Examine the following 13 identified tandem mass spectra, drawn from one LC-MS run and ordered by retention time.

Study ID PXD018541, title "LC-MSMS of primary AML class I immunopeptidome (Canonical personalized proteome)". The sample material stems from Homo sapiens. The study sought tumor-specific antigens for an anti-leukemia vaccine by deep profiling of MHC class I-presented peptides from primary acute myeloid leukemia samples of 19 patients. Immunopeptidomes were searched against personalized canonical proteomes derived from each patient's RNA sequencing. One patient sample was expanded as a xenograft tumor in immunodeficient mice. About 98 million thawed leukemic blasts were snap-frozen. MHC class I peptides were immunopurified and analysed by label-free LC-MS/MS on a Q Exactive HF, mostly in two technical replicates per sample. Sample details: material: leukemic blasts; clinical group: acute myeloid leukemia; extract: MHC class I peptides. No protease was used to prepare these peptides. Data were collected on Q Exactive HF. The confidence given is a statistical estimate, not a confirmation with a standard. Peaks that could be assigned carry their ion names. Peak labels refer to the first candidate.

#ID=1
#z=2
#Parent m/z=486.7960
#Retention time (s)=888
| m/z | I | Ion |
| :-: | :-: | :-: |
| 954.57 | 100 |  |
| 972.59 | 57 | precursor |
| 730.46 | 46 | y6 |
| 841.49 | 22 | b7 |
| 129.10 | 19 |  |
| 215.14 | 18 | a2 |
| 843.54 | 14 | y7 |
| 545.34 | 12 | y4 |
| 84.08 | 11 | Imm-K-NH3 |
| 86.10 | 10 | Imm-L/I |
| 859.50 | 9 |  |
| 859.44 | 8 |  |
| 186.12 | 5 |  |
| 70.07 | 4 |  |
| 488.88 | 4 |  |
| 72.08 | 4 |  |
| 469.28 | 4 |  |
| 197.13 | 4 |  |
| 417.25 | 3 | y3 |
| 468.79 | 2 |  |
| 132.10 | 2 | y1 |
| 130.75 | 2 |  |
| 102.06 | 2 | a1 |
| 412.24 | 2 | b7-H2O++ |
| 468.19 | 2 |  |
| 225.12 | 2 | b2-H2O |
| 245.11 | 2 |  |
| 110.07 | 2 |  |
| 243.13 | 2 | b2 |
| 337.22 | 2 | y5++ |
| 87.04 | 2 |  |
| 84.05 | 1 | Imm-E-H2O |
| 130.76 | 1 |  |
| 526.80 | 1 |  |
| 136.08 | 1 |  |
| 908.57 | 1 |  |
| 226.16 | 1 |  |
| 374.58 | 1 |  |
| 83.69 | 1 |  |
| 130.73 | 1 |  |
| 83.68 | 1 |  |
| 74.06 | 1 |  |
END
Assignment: EIGKKREL
Probability: 99%
Modified residues: none | Molecular formula: C42H77N13O13 | Calculated monoisotopic mass: 971.5764 Da | Backbone bonds with an ion: 6 of 7

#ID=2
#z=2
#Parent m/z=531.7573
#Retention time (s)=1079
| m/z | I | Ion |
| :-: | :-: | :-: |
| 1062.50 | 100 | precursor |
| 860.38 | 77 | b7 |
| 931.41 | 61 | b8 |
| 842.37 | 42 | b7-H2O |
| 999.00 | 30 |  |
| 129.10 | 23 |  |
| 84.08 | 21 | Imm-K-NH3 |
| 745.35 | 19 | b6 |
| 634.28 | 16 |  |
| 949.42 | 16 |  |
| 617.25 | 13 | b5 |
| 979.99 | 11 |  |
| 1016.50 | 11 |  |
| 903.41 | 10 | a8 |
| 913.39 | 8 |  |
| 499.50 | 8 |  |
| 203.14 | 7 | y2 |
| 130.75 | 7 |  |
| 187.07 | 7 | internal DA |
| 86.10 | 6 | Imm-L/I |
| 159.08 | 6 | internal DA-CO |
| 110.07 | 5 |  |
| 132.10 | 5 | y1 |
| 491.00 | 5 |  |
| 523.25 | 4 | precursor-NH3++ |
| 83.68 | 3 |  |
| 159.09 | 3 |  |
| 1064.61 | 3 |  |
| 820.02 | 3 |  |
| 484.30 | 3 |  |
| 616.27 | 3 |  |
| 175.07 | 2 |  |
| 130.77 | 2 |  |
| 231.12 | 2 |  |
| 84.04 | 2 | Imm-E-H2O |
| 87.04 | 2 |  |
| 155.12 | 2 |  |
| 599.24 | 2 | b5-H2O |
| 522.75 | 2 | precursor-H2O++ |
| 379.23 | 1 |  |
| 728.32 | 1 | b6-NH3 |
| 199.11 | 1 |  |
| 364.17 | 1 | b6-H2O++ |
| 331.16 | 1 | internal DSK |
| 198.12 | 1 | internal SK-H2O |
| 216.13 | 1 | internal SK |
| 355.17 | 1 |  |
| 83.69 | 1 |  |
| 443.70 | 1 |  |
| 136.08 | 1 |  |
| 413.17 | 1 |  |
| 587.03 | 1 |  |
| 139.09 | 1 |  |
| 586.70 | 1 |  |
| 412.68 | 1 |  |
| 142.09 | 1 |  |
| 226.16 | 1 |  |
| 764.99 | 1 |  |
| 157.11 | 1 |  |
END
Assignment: REEDSKDAL
Probability: 99%
Modified residues: none | Molecular formula: C42H71N13O19 | Calculated monoisotopic mass: 1061.4989 Da | Backbone bonds with an ion: 4 of 8

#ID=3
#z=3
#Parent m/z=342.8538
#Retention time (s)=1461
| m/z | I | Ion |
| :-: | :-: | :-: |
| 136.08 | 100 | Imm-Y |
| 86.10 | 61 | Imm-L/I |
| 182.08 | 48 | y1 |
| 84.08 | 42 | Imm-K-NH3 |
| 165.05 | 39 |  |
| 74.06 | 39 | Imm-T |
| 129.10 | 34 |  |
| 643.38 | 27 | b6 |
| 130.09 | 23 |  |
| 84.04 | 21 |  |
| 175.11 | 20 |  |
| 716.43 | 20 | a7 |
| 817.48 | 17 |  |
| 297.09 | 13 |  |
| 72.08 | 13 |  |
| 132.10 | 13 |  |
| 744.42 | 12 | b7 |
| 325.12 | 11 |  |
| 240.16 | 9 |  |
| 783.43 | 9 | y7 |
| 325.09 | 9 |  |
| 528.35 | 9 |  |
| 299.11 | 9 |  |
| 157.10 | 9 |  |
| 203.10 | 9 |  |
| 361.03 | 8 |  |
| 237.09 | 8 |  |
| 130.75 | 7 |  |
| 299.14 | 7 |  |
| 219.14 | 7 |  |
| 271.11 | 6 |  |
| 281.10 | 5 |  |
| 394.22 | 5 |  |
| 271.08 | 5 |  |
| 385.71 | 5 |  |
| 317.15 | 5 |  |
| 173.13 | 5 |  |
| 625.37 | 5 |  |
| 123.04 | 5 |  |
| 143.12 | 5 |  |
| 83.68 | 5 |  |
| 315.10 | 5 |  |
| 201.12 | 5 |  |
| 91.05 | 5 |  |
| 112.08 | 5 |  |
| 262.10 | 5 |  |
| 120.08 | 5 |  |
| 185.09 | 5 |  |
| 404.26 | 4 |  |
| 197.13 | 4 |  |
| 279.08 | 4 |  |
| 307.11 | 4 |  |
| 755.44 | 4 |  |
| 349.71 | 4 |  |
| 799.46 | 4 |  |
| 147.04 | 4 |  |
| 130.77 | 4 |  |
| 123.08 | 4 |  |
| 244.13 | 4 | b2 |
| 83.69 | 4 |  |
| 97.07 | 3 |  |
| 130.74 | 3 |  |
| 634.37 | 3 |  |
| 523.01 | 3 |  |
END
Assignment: KDASKITTY
Probability: 90%
Modified residues: none | Molecular formula: C45H75N11O16 | Calculated monoisotopic mass: 1025.5393 Da | Backbone bonds with an ion: 4 of 8

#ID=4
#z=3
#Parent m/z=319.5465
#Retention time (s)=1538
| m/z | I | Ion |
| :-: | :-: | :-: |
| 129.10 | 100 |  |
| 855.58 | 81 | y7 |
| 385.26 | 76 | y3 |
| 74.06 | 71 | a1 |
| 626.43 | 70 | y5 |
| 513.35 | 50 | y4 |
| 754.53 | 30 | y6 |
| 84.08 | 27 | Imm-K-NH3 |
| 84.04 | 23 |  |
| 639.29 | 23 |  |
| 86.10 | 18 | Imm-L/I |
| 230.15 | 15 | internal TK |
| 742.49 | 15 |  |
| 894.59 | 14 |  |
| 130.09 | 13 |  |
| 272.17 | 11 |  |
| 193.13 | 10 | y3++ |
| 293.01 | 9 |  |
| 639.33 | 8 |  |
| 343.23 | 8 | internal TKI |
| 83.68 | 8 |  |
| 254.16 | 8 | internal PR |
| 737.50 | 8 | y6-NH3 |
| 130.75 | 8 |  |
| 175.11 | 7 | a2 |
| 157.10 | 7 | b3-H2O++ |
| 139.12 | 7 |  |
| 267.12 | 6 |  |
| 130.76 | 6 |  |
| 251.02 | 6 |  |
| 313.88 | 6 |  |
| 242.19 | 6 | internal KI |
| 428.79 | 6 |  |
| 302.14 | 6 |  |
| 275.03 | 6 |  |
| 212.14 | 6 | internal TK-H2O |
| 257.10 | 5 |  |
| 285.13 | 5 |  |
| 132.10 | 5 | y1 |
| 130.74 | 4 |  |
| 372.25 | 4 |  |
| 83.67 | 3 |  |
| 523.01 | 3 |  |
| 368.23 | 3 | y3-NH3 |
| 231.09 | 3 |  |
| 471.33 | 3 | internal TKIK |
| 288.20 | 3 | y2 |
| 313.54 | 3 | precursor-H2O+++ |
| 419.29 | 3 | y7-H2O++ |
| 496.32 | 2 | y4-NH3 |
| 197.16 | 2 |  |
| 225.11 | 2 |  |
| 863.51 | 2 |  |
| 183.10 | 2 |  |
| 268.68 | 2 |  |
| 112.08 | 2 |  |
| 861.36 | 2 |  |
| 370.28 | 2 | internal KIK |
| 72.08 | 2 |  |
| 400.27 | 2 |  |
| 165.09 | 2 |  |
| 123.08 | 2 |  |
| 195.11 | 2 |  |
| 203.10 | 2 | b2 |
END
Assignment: TTKIKPRL
Probability: 95%
Modified residues: none | Molecular formula: C43H81N13O11 | Calculated monoisotopic mass: 955.6179 Da | Backbone bonds with an ion: 7 of 7

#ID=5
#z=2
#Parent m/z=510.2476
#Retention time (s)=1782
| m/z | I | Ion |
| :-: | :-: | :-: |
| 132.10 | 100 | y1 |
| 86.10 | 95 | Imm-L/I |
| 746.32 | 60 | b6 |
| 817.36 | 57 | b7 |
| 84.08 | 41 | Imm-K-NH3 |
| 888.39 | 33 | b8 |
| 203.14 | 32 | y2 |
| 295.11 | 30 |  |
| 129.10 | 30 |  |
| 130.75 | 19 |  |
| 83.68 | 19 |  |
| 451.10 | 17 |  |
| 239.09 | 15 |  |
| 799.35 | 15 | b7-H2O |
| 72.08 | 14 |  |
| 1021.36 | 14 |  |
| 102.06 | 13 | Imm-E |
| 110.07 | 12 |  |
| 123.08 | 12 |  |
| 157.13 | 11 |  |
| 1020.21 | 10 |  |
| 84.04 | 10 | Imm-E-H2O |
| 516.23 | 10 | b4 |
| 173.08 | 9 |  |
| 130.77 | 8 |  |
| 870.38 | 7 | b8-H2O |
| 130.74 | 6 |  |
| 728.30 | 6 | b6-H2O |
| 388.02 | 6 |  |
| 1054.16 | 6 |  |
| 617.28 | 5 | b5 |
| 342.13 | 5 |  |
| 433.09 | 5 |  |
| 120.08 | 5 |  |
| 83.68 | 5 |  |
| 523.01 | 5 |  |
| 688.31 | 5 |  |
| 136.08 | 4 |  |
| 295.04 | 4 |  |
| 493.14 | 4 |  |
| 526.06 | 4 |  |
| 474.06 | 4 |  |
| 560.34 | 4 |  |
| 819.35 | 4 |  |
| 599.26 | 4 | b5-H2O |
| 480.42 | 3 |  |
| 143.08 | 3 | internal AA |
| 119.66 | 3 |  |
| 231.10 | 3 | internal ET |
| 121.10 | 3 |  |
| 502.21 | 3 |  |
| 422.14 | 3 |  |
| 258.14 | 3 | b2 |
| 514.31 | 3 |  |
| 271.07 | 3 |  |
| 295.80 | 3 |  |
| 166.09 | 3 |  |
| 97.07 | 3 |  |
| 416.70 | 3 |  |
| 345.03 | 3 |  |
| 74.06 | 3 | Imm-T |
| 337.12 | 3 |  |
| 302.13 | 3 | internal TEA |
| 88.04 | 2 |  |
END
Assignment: KEEETEAAI
Probability: 99%
Modified residues: none | Molecular formula: C42H70N10O19 | Calculated monoisotopic mass: 1018.4819 Da | Backbone bonds with an ion: 6 of 8

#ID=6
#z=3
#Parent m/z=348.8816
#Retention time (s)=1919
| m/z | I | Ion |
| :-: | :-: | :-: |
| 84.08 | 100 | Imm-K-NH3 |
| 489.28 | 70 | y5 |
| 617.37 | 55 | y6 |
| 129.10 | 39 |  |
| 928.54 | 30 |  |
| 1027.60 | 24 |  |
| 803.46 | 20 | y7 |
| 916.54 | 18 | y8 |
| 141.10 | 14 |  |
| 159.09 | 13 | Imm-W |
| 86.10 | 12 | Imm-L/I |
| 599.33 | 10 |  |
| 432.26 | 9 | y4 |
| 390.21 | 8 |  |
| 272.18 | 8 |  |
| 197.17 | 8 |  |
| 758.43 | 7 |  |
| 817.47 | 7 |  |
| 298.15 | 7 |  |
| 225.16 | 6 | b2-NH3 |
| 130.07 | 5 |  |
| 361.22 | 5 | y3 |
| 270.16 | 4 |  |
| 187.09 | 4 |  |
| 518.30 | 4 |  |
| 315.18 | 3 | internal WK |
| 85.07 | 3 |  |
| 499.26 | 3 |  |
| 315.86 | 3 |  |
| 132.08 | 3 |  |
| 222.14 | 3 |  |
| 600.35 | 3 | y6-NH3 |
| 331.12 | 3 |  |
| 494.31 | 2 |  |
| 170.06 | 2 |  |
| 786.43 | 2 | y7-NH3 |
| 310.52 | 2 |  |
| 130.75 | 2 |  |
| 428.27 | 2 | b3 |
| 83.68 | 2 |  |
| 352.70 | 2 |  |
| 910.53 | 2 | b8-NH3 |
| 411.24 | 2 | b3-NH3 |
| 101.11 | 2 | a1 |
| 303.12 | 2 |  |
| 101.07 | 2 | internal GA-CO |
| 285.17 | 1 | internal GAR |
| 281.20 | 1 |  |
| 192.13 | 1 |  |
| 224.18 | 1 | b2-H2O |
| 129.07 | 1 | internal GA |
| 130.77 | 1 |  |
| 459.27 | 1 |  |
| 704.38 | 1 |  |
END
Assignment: KLWKGARSV
Probability: 99%
Modified residues: none | Molecular formula: C48H81N15O11 | Calculated monoisotopic mass: 1043.6240 Da | Backbone bonds with an ion: 6 of 8

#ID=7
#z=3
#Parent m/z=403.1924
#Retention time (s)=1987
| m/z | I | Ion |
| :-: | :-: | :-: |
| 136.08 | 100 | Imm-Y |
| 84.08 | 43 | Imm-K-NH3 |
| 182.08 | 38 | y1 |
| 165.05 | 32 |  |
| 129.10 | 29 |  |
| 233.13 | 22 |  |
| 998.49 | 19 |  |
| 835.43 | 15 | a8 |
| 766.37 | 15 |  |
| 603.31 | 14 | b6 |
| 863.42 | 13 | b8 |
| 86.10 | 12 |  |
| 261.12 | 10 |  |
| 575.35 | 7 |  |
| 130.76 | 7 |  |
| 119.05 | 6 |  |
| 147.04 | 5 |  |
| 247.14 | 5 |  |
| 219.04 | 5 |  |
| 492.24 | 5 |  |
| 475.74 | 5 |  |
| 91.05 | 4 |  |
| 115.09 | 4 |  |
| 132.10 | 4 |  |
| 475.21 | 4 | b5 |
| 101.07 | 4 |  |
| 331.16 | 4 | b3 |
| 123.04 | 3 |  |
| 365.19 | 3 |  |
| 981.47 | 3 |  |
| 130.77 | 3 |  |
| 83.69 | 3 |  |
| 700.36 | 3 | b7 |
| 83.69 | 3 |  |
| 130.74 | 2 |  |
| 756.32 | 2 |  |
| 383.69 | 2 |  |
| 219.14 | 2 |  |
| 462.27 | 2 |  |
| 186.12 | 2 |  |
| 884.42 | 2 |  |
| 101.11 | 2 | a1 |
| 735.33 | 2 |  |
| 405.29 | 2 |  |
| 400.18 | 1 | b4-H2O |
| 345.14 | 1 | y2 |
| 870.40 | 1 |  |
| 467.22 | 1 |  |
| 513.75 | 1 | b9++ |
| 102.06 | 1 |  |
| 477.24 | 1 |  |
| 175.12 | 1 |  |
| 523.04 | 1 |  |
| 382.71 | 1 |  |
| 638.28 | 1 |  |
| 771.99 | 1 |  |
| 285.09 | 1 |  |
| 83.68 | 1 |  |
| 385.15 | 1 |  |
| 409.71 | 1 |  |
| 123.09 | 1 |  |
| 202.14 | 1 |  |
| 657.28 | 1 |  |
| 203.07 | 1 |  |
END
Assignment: KSDSGKPYYY
Probability: 99%
Modified residues: none | Molecular formula: C56H78N12O18 | Calculated monoisotopic mass: 1206.5557 Da | Backbone bonds with an ion: 6 of 9

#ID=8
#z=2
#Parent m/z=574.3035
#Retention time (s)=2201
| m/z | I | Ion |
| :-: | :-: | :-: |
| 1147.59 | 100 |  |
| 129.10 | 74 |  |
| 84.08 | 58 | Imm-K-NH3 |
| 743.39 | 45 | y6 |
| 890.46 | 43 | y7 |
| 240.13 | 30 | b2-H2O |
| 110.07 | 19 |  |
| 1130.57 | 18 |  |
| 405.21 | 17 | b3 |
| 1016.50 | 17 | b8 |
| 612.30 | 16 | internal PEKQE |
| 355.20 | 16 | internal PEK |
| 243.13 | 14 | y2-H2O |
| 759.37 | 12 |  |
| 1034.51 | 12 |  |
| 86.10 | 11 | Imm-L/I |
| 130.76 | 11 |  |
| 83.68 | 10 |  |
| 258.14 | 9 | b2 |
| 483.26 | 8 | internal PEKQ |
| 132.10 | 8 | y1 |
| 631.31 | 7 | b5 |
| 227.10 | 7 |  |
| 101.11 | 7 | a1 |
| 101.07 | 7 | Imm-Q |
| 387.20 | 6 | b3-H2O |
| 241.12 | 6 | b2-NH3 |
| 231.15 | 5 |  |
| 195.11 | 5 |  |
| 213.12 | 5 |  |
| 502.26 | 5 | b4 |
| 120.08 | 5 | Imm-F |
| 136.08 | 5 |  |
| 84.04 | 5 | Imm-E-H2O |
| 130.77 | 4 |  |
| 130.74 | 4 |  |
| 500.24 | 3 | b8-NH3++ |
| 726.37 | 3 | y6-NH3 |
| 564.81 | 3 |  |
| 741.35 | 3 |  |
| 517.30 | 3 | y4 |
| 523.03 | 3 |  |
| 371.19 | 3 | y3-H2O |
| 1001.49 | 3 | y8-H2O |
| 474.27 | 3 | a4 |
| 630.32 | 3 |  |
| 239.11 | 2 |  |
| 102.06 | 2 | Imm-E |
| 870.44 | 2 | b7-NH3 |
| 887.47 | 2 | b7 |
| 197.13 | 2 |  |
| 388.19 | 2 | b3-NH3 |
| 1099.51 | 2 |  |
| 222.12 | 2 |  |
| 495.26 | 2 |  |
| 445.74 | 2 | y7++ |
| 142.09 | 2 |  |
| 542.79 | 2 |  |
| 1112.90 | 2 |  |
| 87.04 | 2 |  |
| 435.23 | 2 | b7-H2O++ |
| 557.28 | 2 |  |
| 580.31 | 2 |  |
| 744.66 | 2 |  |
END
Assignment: KEFPEKQEL
Probability: 99%
Modified residues: none | Molecular formula: C52H82N12O17 | Calculated monoisotopic mass: 1146.5921 Da | Backbone bonds with an ion: 6 of 8

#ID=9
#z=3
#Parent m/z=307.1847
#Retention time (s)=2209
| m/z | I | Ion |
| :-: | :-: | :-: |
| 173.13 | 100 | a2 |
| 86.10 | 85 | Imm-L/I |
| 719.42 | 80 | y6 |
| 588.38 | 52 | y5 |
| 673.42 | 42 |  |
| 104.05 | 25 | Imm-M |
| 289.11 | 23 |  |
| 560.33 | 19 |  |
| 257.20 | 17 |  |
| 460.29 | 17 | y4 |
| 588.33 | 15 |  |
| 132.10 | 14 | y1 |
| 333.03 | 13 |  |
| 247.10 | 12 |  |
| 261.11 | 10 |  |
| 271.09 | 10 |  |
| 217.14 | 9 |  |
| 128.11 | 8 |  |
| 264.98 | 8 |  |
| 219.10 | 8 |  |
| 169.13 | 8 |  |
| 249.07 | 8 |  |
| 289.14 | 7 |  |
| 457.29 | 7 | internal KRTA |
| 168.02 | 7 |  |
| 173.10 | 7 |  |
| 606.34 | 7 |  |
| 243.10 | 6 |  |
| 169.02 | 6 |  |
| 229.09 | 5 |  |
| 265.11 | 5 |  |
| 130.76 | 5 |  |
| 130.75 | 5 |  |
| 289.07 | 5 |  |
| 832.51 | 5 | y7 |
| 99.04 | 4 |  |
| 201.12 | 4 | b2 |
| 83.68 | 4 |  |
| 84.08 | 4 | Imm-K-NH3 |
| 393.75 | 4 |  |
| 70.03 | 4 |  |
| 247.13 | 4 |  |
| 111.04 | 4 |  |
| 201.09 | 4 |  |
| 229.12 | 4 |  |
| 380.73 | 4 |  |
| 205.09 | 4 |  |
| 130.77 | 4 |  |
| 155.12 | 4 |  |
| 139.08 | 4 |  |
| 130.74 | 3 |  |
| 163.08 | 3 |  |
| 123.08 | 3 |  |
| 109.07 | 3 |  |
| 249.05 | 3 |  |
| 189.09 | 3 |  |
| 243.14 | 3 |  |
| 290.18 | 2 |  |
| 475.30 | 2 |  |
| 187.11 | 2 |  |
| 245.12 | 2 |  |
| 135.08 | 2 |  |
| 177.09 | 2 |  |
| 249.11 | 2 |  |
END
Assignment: SIMKRTAL
Probability: 99%
Modified residues: none | Molecular formula: C39H74N12O11S | Calculated monoisotopic mass: 918.5321 Da | Backbone bonds with an ion: 5 of 7

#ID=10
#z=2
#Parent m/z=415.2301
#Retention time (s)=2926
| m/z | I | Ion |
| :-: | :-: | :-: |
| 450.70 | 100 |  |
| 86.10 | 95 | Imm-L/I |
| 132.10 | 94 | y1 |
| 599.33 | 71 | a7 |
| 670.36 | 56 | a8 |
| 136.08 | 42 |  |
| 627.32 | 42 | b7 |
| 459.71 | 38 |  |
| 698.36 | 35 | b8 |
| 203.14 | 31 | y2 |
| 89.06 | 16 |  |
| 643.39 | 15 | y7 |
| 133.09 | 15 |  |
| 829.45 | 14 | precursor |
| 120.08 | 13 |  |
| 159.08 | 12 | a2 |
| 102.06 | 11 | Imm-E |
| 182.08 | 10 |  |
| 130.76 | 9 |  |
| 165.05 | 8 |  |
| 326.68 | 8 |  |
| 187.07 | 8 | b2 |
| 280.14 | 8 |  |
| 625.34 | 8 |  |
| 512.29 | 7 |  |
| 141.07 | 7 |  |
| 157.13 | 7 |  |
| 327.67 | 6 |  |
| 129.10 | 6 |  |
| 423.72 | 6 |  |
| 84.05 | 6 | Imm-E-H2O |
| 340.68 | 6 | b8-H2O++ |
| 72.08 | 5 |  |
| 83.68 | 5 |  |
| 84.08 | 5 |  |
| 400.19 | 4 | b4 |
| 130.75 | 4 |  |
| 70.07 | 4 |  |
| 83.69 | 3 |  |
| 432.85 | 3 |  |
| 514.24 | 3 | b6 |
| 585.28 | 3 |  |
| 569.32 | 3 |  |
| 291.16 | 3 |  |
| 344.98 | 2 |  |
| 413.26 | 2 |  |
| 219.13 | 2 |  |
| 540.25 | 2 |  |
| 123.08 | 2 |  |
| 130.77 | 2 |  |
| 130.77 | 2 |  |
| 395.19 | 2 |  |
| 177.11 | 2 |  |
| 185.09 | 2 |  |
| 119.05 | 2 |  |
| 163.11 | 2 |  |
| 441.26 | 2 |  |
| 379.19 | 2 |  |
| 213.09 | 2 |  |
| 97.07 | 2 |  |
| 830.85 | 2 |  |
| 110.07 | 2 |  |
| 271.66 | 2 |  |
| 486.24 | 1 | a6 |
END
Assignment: GEGRGGLAL
Probability: 99%
Modified residues: none | Molecular formula: C34H60N12O12 | Calculated monoisotopic mass: 828.4454 Da | Backbone bonds with an ion: 5 of 8

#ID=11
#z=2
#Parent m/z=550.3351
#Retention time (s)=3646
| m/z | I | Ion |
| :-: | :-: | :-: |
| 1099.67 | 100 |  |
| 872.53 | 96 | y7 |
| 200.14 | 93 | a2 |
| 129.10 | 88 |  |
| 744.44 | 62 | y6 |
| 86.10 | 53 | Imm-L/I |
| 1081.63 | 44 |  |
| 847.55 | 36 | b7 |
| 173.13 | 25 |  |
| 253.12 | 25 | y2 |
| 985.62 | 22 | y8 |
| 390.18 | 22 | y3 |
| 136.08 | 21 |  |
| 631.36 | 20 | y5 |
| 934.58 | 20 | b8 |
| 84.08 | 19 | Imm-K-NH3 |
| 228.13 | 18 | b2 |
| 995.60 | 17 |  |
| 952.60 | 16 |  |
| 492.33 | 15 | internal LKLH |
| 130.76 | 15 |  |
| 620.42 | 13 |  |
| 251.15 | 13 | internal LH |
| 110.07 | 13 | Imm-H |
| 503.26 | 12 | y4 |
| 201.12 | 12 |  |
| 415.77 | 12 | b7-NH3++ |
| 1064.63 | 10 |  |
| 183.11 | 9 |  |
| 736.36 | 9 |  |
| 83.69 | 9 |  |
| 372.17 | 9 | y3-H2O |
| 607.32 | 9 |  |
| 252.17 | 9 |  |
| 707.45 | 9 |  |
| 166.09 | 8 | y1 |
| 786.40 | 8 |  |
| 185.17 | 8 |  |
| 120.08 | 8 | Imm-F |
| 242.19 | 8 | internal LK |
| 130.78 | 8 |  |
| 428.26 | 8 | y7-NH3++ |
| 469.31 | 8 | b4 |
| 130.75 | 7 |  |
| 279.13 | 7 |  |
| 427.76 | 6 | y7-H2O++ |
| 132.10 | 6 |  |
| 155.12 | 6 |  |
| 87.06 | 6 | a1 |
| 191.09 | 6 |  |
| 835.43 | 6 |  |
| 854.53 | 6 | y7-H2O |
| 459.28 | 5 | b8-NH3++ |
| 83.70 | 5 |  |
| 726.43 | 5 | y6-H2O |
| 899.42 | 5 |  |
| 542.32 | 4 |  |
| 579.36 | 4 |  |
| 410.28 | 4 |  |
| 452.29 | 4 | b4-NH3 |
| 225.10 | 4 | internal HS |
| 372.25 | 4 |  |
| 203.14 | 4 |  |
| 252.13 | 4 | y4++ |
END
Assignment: NLKLKLHSF
Probability: 99%
Modified residues: none | Molecular formula: C52H86N14O12 | Calculated monoisotopic mass: 1098.6550 Da | Backbone bonds with an ion: 8 of 8

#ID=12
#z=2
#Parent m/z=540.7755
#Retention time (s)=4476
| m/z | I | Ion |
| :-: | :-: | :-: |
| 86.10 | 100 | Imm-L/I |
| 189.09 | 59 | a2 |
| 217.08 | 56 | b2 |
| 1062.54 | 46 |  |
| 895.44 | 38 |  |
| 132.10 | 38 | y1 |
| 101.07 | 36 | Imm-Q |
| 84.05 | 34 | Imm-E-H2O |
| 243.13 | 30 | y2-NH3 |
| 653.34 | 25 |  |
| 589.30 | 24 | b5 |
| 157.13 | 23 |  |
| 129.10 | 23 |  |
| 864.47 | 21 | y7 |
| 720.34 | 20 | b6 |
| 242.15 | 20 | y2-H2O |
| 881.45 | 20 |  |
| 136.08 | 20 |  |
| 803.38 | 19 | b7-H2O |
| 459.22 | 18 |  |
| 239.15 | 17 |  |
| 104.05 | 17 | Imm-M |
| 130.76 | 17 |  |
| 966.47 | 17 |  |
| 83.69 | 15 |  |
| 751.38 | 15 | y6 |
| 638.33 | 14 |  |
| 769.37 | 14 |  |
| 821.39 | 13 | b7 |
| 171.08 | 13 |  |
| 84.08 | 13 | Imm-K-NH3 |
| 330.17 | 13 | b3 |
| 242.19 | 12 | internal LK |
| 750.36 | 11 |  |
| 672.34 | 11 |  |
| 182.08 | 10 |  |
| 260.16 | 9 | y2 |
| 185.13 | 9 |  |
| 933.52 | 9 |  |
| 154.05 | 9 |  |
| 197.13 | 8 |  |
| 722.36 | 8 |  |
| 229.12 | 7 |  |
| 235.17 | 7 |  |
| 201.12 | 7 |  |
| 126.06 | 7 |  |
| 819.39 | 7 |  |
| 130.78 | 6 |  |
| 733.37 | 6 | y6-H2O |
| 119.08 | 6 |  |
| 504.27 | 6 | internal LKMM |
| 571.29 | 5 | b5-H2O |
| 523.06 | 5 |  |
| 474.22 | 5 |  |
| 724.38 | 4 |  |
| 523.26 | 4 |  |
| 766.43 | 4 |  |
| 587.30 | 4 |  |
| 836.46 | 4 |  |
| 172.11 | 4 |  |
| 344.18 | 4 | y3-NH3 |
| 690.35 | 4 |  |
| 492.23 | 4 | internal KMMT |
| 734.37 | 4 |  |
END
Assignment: SELKMMTQL
Probability: 99%
Modified residues: none | Molecular formula: C45H81N11O15S2 | Calculated monoisotopic mass: 1079.5355 Da | Backbone bonds with an ion: 6 of 8

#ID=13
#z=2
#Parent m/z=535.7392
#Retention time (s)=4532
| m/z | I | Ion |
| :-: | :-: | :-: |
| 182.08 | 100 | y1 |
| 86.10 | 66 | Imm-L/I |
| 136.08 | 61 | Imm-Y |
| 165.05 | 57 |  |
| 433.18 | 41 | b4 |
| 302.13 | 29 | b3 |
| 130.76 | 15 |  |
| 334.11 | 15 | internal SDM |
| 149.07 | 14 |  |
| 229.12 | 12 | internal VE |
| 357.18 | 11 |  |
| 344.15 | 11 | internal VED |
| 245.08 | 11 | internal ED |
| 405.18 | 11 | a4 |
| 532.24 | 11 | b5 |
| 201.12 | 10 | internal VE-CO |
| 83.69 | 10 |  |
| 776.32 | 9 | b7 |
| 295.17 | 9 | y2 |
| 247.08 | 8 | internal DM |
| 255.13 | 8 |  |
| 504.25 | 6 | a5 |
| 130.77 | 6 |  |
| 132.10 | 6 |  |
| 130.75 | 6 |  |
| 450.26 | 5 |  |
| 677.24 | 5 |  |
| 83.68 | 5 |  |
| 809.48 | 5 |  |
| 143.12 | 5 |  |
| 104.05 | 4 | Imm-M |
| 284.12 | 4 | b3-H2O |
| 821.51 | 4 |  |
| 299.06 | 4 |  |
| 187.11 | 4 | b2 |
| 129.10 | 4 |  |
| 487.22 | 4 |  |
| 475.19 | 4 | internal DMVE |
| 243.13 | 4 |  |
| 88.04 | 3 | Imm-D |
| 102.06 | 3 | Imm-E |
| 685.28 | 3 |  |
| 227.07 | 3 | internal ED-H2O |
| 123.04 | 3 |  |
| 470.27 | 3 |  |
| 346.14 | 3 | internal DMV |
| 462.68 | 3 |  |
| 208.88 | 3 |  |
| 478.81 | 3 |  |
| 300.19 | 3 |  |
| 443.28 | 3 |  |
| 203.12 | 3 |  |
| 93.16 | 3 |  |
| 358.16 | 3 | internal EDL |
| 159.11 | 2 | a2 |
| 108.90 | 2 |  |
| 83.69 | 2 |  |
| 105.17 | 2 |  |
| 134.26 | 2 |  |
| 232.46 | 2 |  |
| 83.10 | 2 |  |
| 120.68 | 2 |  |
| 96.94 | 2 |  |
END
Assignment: VSDMVEDLY
Probability: 99%
Modified residues: none | Molecular formula: C46H71N9O18S | Calculated monoisotopic mass: 1069.4638 Da | Backbone bonds with an ion: 6 of 8